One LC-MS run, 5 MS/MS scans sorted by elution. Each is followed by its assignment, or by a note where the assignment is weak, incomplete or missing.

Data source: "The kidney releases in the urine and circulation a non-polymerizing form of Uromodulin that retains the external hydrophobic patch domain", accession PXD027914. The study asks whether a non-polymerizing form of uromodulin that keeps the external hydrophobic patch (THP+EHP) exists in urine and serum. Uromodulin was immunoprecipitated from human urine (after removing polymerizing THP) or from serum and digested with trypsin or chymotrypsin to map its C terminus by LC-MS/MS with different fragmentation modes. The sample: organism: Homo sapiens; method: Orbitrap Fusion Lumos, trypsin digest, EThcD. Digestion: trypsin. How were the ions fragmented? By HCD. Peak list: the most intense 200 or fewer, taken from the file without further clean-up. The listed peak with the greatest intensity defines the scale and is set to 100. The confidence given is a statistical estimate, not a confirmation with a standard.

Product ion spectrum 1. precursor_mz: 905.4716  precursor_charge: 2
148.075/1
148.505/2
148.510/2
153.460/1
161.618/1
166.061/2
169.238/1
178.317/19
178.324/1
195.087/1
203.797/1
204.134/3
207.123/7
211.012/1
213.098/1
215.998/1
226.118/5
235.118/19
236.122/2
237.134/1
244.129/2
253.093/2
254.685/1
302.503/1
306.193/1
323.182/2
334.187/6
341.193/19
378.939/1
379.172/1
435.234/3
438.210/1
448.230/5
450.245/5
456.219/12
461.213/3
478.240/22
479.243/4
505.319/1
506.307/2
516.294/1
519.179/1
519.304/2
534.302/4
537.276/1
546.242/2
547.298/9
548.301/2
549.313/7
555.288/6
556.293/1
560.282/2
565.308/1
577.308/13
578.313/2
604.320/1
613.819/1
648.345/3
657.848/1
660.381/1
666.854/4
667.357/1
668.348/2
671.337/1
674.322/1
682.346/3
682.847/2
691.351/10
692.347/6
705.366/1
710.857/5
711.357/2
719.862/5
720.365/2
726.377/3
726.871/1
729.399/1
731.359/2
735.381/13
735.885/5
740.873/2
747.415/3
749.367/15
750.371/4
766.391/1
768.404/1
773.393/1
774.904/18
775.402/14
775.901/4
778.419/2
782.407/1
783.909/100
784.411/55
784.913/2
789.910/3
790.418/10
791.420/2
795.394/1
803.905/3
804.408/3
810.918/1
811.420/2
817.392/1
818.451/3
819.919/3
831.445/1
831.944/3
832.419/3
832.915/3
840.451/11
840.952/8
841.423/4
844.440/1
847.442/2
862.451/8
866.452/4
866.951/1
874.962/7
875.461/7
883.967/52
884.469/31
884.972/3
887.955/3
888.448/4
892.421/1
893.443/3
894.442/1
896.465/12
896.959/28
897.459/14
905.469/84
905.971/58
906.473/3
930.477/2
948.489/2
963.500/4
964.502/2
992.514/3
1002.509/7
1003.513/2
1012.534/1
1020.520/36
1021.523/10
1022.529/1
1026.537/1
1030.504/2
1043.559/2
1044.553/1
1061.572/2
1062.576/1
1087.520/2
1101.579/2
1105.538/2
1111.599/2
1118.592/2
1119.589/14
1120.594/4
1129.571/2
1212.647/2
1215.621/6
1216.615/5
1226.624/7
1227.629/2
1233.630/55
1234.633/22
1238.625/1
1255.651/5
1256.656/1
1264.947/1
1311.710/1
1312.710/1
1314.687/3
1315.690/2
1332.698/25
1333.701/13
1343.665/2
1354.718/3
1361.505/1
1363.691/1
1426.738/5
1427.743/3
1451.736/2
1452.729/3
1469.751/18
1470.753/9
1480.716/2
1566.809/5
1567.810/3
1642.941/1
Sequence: [+43.0058]-SLPHVNVGTIGHVDHGK
Confidence in the match: 0.80
What each peak is: 195.087 (internal GH); 204.134 (y(2)); 207.123 (internal PH-CO); 226.118 (b(2)-H2O); 235.118 (internal PH); 236.122 (internal PH M+1); 237.134 (internal HV); 244.129 (b(2)); 253.093 (internal DH); 323.182 (y(3)-H2O); 334.187 (internal PHV); 341.193 (y(3)); 438.210 (y(4)-H2O); 448.230 (internal PHVN); 450.245 (a(4)); 456.219 (y(4)); 478.240 (b(4)); 479.243 (b(4) M+1); 537.276 (y(5)-H2O); 547.298 (internal PHVNV); 548.301 (internal PHVNV M+1); 549.313 (a(5)); 555.288 (y(5)); 556.293 (y(5) M+1); 577.308 (b(5)); 578.313 (b(5) M+1); 604.320 (internal PHVNVG); 657.848 (y(13)-H2O++); 666.854 (y(13)++); 667.357 (y(13)++ M+1); 674.322 (b(6)-NH3); 691.351 (b(6)); 726.377 (b(14)-H2O++); 731.359 (y(7)-H2O); 735.381 (b(14)++); 735.885 (b(14)++ M+1); 749.367 (y(7)); 750.371 (y(7) M+1); 773.393 (b(7)-NH3); 774.904 (y(15)-H2O++); 775.402 (y(15)-H2O++ M+1); 775.901 (y(15)-H2O++ M+2); 783.909 (y(15)++); 784.411 (y(15)++ M+1); 784.913 (y(15)++ M+2); 790.418 (b(7)); 791.420 (b(7) M+1); 795.394 (b(15)-NH3++); 803.905 (b(15)++); 804.408 (b(15)++ M+1); 831.445 (y(16)-H2O++); 831.944 (y(16)-NH3++); 832.419 (b(16)++); 832.915 (b(16)++ M+1); 840.451 (y(16)++); 840.952 (y(16)++ M+1); 844.440 (y(8)-H2O); 847.442 (b(8)); 862.451 (y(8)); 896.465 (p-H2O++); 896.959 (p-NH3++); 897.459 (p-NH3++ M+1); 905.469 (p++); 905.971 (p++ M+1); 906.473 (p++ M+2); 930.477 (b(9)-H2O); 948.489 (b(9)); 963.500 (y(9)); 964.502 (y(9) M+1); 1002.509 (y(10)-H2O); 1003.513 (y(10)-H2O M+1); 1020.520 (y(10)); 1021.523 (y(10) M+1); 1022.529 (y(10) M+2); 1043.559 (b(10)-H2O); 1061.572 (b(10)); 1062.576 (b(10) M+1); 1118.592 (b(11)); 1119.589 (y(11)); 1120.594 (y(11) M+1); 1215.621 (y(12)-H2O); 1216.615 (y(12)-H2O M+1); 1233.630 (y(12)); 1234.633 (y(12) M+1); 1238.625 (b(12)-NH3); 1255.651 (b(12)); 1256.656 (b(12) M+1); 1314.687 (y(13)-H2O); 1315.690 (y(13)-H2O M+1); 1332.698 (y(13)); 1333.701 (y(13) M+1); 1354.718 (b(13)); 1451.736 (b(14)-H2O); 1452.729 (b(14)-NH3); 1469.751 (b(14)); 1470.753 (b(14) M+1); 1566.809 (y(15)); 1567.810 (y(15) M+1)

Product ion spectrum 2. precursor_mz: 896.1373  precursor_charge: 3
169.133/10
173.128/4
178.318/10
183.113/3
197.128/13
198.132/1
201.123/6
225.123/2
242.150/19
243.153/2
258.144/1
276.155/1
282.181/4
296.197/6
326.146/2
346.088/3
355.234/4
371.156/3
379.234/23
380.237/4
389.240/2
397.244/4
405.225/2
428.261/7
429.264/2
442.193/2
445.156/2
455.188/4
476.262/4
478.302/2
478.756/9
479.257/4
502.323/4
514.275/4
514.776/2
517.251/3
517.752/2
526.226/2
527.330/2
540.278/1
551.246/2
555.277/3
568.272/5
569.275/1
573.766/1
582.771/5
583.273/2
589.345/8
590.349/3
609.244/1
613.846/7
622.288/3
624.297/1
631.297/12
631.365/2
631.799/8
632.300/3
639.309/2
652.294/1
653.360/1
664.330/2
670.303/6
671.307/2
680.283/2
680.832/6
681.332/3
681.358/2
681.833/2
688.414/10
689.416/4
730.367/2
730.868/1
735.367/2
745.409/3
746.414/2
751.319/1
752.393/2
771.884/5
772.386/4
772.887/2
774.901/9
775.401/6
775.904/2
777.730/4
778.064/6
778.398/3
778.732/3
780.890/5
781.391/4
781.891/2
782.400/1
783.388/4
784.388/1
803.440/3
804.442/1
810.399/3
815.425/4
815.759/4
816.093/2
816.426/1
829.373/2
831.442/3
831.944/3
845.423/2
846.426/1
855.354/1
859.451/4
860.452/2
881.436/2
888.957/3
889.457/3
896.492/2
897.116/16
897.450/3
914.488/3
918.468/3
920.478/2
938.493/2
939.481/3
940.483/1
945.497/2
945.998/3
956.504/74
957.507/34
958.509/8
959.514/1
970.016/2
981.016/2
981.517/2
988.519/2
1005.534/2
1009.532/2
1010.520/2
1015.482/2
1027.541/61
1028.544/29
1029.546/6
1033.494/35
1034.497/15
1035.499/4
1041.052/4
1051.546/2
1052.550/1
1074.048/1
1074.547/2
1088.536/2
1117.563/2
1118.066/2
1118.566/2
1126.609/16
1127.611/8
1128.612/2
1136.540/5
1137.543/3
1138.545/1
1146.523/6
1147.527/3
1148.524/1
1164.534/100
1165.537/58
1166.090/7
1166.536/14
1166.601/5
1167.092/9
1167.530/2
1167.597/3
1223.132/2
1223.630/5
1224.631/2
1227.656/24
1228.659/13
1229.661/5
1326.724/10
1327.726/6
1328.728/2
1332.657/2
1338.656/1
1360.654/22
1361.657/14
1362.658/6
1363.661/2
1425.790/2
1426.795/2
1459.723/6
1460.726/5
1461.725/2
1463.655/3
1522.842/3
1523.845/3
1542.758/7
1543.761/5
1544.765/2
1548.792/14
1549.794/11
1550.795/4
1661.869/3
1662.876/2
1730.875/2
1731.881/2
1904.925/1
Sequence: HGPLALVDDDMPVVTVAPNNELLEK
Confidence in the match: 0.90
Mass error: +8.1 ppm
Order taken from the database: H1-L4, E24-K25
What each peak is: 169.133 (internal PV-CO); 173.128 (internal VT-CO); 183.113 (internal VT-H2O); 197.128 (internal PV); 198.132 (internal PV M+1); 201.123 (internal VT); 258.144 (y(2)-H2O); 276.155 (y(2)); 282.181 (internal PLA); 296.197 (internal PVV); 326.146 (internal PNN); 346.088 (internal DDD); 389.240 (y(3)); 397.244 (internal PVVT); 405.225 (b(4)); 445.156 (internal VDDD); 455.188 (internal PNNE); 476.262 (b(5)); 478.756 (y(8)++); 479.257 (y(8)++ M+1); 502.323 (y(4)); 514.275 (y(9)++); 514.776 (y(9)++ M+1); 517.251 (b(10)++); 517.752 (b(10)++ M+1); 568.272 (internal PNNEL); 569.275 (internal PNNEL M+1); 573.766 (b(11)-H2O++); 582.771 (b(11)++); 583.273 (b(11)++ M+1); 589.345 (b(6)); 590.349 (b(6) M+1); 622.288 (b(12)-H2O++); 631.297 (b(12)++); 631.365 (y(5)); 631.799 (b(12)++ M+1); 632.300 (b(12)++ M+2); 680.832 (b(13)++); 681.332 (b(13)++ M+1); 681.358 (internal PNNELL); 681.833 (b(13)++ M+2); 688.414 (b(7)); 689.416 (b(7) M+1); 730.367 (b(14)++); 730.868 (b(14)++ M+1); 745.409 (y(6)); 746.414 (y(6) M+1); 771.884 (b(15)-H2O++); 772.386 (b(15)-H2O++ M+1); 772.887 (b(15)-H2O++ M+2); 780.890 (b(15)++); 781.391 (b(15)++ M+1); 781.891 (b(15)++ M+2); 803.440 (b(8)); 804.442 (b(8) M+1); 859.451 (y(7)); 860.452 (y(7) M+1); 918.468 (b(9)); 938.493 (y(8)-H2O); 939.481 (y(8)-NH3); 940.483 (y(8)-NH3 M+1); 956.504 (y(8)); 957.507 (y(8) M+1); 958.509 (y(8) M+2); 959.514 (y(8) M+3); 1009.532 (y(9)-H2O); 1010.520 (y(9)-NH3); 1015.482 (b(10)-H2O); 1027.541 (y(9)); 1028.544 (y(9) M+1); 1029.546 (y(9) M+2); 1033.494 (b(10)); 1034.497 (b(10) M+1); 1035.499 (b(10) M+2); 1126.609 (y(10)); 1127.611 (y(10) M+1); 1128.612 (y(10) M+2); 1136.540 (a(11)); 1137.543 (a(11) M+1); 1138.545 (a(11) M+2); 1146.523 (b(11)-H2O); 1147.527 (b(11)-H2O M+1); 1148.524 (b(11)-H2O M+2); 1164.534 (b(11)); 1165.537 (b(11) M+1); 1166.536 (b(11) M+2); 1167.530 (b(11) M+3); 1227.656 (y(11)); 1228.659 (y(11) M+1); 1229.661 (y(11) M+2); 1326.724 (y(12)); 1327.726 (y(12) M+1); 1328.728 (y(12) M+2); 1332.657 (a(13)); 1360.654 (b(13)); 1361.657 (b(13) M+1); 1362.658 (b(13) M+2); 1363.661 (b(13) M+3); 1425.790 (y(13)); 1426.795 (y(13) M+1); 1459.723 (b(14)); 1460.726 (b(14) M+1); 1461.725 (b(14) M+2); 1522.842 (y(14)); 1523.845 (y(14) M+1); 1542.758 (b(15)-H2O); 1543.761 (b(15)-H2O M+1); 1544.765 (b(15)-H2O M+2); 1730.875 (b(17)); 1731.881 (b(17) M+1)

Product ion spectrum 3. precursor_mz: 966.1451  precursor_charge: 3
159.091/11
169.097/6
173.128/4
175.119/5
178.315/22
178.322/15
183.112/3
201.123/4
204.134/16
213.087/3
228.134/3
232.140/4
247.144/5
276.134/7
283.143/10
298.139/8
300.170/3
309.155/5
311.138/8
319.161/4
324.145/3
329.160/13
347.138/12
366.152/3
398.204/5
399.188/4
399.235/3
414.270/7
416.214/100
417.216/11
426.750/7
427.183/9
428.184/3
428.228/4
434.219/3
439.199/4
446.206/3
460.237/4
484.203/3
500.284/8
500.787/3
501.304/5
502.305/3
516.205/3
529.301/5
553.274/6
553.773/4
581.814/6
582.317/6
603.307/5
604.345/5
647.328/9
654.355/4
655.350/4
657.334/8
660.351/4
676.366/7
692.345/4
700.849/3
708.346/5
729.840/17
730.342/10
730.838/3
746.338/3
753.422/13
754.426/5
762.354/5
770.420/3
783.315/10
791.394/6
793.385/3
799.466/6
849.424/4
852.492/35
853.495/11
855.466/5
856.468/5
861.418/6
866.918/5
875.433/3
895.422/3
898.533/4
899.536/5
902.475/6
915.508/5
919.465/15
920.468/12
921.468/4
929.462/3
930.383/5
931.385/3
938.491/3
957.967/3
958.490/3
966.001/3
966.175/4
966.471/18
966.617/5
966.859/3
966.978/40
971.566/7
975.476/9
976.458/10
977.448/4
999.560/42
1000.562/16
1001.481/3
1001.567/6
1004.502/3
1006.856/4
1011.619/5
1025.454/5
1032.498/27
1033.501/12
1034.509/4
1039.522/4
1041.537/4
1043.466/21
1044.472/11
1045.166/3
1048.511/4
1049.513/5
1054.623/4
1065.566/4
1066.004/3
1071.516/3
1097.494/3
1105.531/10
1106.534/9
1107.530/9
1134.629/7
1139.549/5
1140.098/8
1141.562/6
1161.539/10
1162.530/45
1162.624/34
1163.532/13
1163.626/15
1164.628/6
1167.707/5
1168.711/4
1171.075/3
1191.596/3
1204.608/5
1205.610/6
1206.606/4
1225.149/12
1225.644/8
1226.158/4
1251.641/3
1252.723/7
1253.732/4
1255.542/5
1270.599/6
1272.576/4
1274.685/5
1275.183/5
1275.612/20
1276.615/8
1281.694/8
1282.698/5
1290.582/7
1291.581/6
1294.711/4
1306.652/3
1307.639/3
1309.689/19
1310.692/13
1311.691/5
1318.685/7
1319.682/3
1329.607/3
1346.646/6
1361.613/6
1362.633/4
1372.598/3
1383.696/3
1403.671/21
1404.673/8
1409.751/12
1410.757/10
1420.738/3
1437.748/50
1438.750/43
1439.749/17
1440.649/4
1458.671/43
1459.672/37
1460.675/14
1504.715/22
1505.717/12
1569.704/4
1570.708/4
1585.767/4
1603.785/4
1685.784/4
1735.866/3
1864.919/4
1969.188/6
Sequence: ERLPGTVVFYFQPAEEGPSDFIPDGK as its M+1 isotope
Confidence in the match: 0.98
Order taken from the database: R2-L3, P4-T6, P18-S19, G25-K26
What each peak is: 169.097 (internal PA); 173.128 (internal TV-CO); 183.112 (internal TV-H2O); 201.123 (internal TV); 204.134 (y(2)); 213.087 (internal PD); 247.144 (internal VF); 276.134 (internal FQ); 283.143 (internal FY-CO); 298.139 (internal PAE); 311.138 (internal FY); 319.161 (y(3)); 398.204 (y(4)-H2O); 399.188 (y(4)-NH3); 399.235 (b(3)); 416.214 (y(4)); 417.216 (y(4) M+1); 426.750 (b(8)++); 427.183 (internal PAEE); 428.184 (internal PAEE M+1); 439.199 (internal YFQ); 484.203 (internal PAEEG); 500.284 (b(9)++); 500.787 (b(9)++ M+1); 529.301 (y(5)); 581.814 (b(10)++); 582.317 (b(10)++ M+1); 654.355 (b(6)); 655.350 (b(11)++); 676.366 (y(6)); 729.840 (y(14)++); 730.342 (y(14)++ M+1); 730.838 (y(14)++ M+2); 753.422 (b(7)); 754.426 (b(7) M+1); 791.394 (y(7)); 852.492 (b(8)); 853.495 (b(8) M+1); 971.566 (a(9)); 975.476 (y(9)); 999.560 (b(9)); 1000.562 (b(9) M+1); 1001.567 (b(9) M+2); 1032.498 (y(10)); 1033.501 (y(10) M+1); 1034.509 (y(10) M+2); 1134.629 (a(10)); 1161.539 (y(11)); 1162.624 (b(10)); 1163.626 (b(10) M+1); 1164.628 (b(10) M+2); 1272.576 (y(12)-H2O); 1281.694 (a(11)); 1282.698 (a(11) M+1); 1290.582 (y(12)); 1291.581 (y(12) M+1); 1309.689 (b(11)); 1310.692 (b(11) M+1); 1311.691 (b(11) M+2); 1346.646 (b(24)++); 1361.613 (y(13)); 1383.696 (y(25)++); 1409.751 (a(12)); 1410.757 (a(12) M+1); 1437.748 (b(12)); 1438.750 (b(12) M+1); 1439.749 (b(12) M+2); 1440.649 (y(14)-H2O); 1458.671 (y(14)); 1459.672 (y(14) M+1); 1460.675 (y(14) M+2); 1569.704 (y(15)-NH3); 1570.708 (y(15)-NH3 M+1)

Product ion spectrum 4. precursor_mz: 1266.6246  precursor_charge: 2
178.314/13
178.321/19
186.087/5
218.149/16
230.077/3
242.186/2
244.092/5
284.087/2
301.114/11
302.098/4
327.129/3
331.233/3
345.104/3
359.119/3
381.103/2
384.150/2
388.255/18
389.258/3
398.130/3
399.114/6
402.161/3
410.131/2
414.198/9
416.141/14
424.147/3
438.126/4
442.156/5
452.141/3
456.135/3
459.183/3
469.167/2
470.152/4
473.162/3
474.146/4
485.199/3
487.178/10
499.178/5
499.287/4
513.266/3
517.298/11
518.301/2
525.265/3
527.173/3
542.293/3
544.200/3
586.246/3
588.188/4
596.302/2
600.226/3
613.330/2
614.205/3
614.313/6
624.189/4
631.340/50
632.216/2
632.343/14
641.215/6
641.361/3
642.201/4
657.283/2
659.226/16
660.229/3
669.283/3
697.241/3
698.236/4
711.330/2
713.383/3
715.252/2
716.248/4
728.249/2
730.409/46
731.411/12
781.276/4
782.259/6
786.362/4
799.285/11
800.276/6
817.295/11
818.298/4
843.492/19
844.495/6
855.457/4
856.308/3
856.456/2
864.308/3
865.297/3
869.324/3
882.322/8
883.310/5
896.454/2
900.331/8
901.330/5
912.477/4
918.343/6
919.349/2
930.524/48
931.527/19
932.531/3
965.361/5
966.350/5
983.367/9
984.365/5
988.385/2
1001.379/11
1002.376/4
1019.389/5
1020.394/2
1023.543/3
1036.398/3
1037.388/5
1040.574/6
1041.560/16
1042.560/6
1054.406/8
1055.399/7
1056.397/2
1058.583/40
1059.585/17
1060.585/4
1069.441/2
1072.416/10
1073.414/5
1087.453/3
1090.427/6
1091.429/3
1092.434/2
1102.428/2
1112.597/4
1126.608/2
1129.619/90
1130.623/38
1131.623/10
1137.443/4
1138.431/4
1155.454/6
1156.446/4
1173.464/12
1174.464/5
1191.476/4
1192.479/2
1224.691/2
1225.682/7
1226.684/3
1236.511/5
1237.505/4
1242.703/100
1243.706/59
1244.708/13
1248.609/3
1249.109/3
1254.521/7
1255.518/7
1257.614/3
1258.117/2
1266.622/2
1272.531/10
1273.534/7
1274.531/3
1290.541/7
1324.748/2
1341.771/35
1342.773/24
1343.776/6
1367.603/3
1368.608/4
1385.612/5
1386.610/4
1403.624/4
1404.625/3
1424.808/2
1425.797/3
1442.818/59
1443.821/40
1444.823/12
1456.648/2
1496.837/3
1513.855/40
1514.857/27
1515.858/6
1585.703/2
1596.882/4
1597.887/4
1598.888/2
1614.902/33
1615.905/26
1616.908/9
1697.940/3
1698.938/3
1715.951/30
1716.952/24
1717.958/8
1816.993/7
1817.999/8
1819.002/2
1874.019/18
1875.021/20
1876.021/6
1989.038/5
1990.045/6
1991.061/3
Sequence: ANDDAGDGTTTATVLAQSIVNEGLKA
Confidence in the match: 0.99
Mass error: -0.2 ppm
Order taken from the database: A1-N2, K25-A26
What each peak is: 186.087 (b(2)); 218.149 (y(2)); 230.077 (internal ND); 242.186 (internal LK); 244.092 (internal NE); 284.087 (b(3)-NH3); 301.114 (b(3)); 302.098 (internal DDA); 331.233 (y(3)); 345.104 (internal NDD); 359.119 (internal DDAG); 388.255 (y(4)); 389.258 (y(4) M+1); 398.130 (b(4)-H2O); 399.114 (b(4)-NH3); 414.198 (internal NEGL); 416.141 (b(4)); 459.183 (a(5)); 469.167 (b(5)-H2O); 470.152 (b(5)-NH3); 487.178 (b(5)); 499.287 (y(5)-H2O); 517.298 (y(5)); 518.301 (y(5) M+1); 527.173 (b(6)-NH3); 544.200 (b(6)); 613.330 (y(6)-H2O); 614.313 (y(6)-NH3); 631.340 (y(6)); 632.343 (y(6) M+1); 641.215 (b(7)-H2O); 642.201 (b(7)-NH3); 659.226 (b(7)); 660.229 (b(7) M+1); 698.236 (b(8)-H2O); 713.383 (y(7)-NH3); 716.248 (b(8)); 730.409 (y(7)); 731.411 (y(7) M+1); 799.285 (b(9)-H2O); 817.295 (b(9)); 818.298 (b(9) M+1); 843.492 (y(8)); 844.495 (y(8) M+1); 900.331 (b(10)-H2O); 901.330 (b(10)-H2O M+1); 918.343 (b(10)); 919.349 (b(10) M+1); 930.524 (y(9)); 931.527 (y(9) M+1); 932.531 (y(9) M+2); 1001.379 (b(11)-H2O); 1002.376 (b(11)-H2O M+1); 1019.389 (b(11)); 1020.394 (b(11) M+1); 1023.543 (y(21)++); 1040.574 (y(10)-H2O); 1041.560 (y(10)-NH3); 1042.560 (y(10)-NH3 M+1); 1058.583 (y(10)); 1059.585 (y(10) M+1); 1060.585 (y(10) M+2); 1072.416 (b(12)-H2O); 1073.414 (b(12)-H2O M+1); 1090.427 (b(12)); 1091.429 (b(12) M+1); 1092.434 (b(12) M+2); 1112.597 (y(11)-NH3); 1129.619 (y(11)); 1130.623 (y(11) M+1); 1131.623 (y(11) M+2); 1173.464 (b(13)-H2O); 1174.464 (b(13)-H2O M+1); 1191.476 (b(13)); 1192.479 (b(13) M+1); 1224.691 (y(12)-H2O); 1225.682 (y(12)-NH3); 1226.684 (y(12)-NH3 M+1); 1242.703 (y(12)); 1243.706 (y(12) M+1); 1244.708 (y(12) M+2); 1257.614 (p-H2O++); 1258.117 (p-H2O++ M+1); 1266.622 (p++); 1272.531 (b(14)-H2O); 1273.534 (b(14)-H2O M+1); 1274.531 (b(14)-H2O M+2); 1290.541 (b(14)); 1324.748 (y(13)-NH3); 1341.771 (y(13)); 1342.773 (y(13) M+1); 1343.776 (y(13) M+2); 1385.612 (b(15)-H2O); 1386.610 (b(15)-H2O M+1); 1403.624 (b(15)); 1404.625 (b(15) M+1); 1424.808 (y(14)-H2O); 1425.797 (y(14)-NH3); 1442.818 (y(14)); 1443.821 (y(14) M+1); 1444.823 (y(14) M+2); 1456.648 (b(16)-H2O); 1496.837 (y(15)-NH3); 1513.855 (y(15)); 1514.857 (y(15) M+1); 1515.858 (y(15) M+2); 1585.703 (b(17)-NH3); 1596.882 (y(16)-H2O); 1597.887 (y(16)-NH3); 1598.888 (y(16)-NH3 M+1); 1614.902 (y(16)); 1615.905 (y(16) M+1); 1616.908 (y(16) M+2); 1697.940 (y(17)-H2O); 1698.938 (y(17)-H2O M+1); 1715.951 (y(17)); 1716.952 (y(17) M+1); 1717.958 (y(17) M+2); 1816.993 (y(18)); 1817.999 (y(18) M+1); 1819.002 (y(18) M+2); 1874.019 (y(19)); 1875.021 (y(19) M+1); 1876.021 (y(19) M+2); 1989.038 (y(20)); 1990.045 (y(20) M+1); 1991.061 (y(20) M+2)

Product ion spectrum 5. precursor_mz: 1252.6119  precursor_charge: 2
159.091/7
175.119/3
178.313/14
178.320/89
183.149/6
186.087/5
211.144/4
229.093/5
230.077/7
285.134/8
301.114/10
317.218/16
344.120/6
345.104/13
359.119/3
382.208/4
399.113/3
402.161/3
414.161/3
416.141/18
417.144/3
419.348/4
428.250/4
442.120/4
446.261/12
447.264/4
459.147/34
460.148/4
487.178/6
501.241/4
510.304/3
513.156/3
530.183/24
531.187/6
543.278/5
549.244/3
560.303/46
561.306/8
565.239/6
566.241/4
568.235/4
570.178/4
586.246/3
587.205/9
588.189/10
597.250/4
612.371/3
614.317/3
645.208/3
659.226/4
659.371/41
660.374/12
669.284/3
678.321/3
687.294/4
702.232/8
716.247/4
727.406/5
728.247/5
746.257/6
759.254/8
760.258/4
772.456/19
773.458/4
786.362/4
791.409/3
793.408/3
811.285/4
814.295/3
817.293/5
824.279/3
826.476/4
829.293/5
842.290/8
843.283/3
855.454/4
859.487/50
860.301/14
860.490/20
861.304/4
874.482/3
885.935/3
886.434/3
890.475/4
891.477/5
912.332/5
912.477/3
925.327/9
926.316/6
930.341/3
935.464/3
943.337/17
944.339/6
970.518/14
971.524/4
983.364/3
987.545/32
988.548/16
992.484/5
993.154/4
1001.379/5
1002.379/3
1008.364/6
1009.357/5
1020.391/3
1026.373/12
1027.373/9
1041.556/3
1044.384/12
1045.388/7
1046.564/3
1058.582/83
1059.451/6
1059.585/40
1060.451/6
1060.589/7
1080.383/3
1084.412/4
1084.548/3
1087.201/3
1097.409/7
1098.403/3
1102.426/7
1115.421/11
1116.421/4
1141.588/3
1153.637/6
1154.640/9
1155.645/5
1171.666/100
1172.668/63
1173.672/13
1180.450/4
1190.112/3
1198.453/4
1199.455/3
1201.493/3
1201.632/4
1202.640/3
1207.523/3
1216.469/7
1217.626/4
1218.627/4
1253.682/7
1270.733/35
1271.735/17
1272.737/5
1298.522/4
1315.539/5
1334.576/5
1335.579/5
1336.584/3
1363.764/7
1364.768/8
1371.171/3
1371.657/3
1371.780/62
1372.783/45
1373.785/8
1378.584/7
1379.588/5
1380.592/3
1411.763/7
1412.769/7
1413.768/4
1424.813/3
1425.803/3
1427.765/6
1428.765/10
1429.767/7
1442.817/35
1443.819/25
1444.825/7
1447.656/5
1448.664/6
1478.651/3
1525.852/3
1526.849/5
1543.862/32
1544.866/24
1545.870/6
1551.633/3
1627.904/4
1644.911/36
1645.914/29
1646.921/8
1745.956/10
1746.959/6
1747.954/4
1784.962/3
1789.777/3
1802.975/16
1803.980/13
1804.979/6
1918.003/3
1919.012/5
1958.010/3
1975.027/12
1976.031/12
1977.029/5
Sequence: [+43.0058]-ANDDAGDGTTTATVLAQSIVNEGLK
Confidence in the match: 0.70
What each peak is: 229.093 (b(2)); 230.077 (internal ND); 301.114 (internal NEG); 317.218 (y(3)); 344.120 (b(3)); 345.104 (internal NDD); 359.119 (internal DDAG); 416.141 (internal NDDA); 417.144 (internal NDDA M+1); 428.250 (y(4)-H2O); 442.120 (b(4)-NH3); 446.261 (y(4)); 447.264 (y(4) M+1); 459.147 (b(4)); 460.148 (b(4) M+1); 513.156 (b(5)-NH3); 530.183 (b(5)); 531.187 (b(5) M+1); 543.278 (y(5)-NH3); 560.303 (y(5)); 561.306 (y(5) M+1); 570.178 (b(6)-NH3); 587.205 (b(6)); 659.371 (y(6)); 660.374 (y(6) M+1); 702.232 (b(7)); 759.254 (b(8)); 760.258 (b(8) M+1); 772.456 (y(7)); 773.458 (y(7) M+1); 842.290 (b(9)-H2O); 859.487 (y(8)); 860.301 (b(9)); 860.490 (y(8) M+1); 861.304 (b(9) M+1); 943.337 (b(10)-H2O); 944.339 (b(10)-H2O M+1); 970.518 (y(9)-NH3); 971.524 (y(9)-NH3 M+1); 987.545 (y(9)); 988.548 (y(9) M+1); 1041.556 (y(10)-NH3); 1044.384 (b(11)-H2O); 1045.388 (b(11)-H2O M+1); 1058.582 (y(10)); 1059.585 (y(10) M+1); 1060.589 (y(10) M+2); 1115.421 (b(12)-H2O); 1116.421 (b(12)-H2O M+1); 1154.640 (y(11)-NH3); 1155.645 (y(11)-NH3 M+1); 1171.666 (y(11)); 1172.668 (y(11) M+1); 1173.672 (y(11) M+2); 1216.469 (b(13)-H2O); 1270.733 (y(12)); 1271.735 (y(12) M+1); 1272.737 (y(12) M+2); 1315.539 (b(14)-H2O); 1371.780 (y(13)); 1372.783 (y(13) M+1); 1373.785 (y(13) M+2); 1424.813 (y(14)-H2O); 1442.817 (y(14)); 1443.819 (y(14) M+1); 1444.825 (y(14) M+2); 1525.852 (y(15)-H2O); 1526.849 (y(15)-NH3); 1543.862 (y(15)); 1544.866 (y(15) M+1); 1545.870 (y(15) M+2); 1644.911 (y(16)); 1645.914 (y(16) M+1); 1646.921 (y(16) M+2); 1745.956 (y(17)); 1746.959 (y(17) M+1); 1747.954 (y(17) M+2); 1784.962 (y(18)-H2O); 1802.975 (y(18)); 1803.980 (y(18) M+1); 1804.979 (y(18) M+2); 1918.003 (y(19)); 1919.012 (y(19) M+1); 1958.010 (y(20)-NH3); 1975.027 (y(20)); 1976.031 (y(20) M+1); 1977.029 (y(20) M+2)